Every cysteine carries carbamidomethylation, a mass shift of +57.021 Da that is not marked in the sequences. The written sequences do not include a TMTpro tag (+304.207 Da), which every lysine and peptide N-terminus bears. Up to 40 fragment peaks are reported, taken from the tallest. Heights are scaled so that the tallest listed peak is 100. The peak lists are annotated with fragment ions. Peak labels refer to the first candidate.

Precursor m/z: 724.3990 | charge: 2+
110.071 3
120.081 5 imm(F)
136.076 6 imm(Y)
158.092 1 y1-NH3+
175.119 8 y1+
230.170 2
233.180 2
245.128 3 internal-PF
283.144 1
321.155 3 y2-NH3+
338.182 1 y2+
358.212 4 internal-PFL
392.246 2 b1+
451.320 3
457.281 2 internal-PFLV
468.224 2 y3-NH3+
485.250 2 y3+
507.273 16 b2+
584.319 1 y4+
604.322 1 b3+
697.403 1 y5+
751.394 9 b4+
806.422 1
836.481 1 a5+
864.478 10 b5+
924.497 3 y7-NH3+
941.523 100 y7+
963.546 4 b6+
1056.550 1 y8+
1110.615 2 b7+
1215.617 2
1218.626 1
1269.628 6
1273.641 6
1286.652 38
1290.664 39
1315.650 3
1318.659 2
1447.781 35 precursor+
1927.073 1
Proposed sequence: SDPFLVFYR [very strong, 99%]
Explained intensity: 67%
Cleavages seen: 8 of 8
Residues whose order the peaks leave open: none

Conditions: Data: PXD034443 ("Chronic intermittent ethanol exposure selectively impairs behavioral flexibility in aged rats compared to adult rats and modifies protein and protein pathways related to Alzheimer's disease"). Species: Rattus norvegicus. Recorded for this sample: material: hippocampus; time: aged (70 weeks old at start); tmt mix: ethanol gavage and water gavage rats; fraction: 11. Cleavage enzyme: trypsin. Data acquired on Q Exactive HF.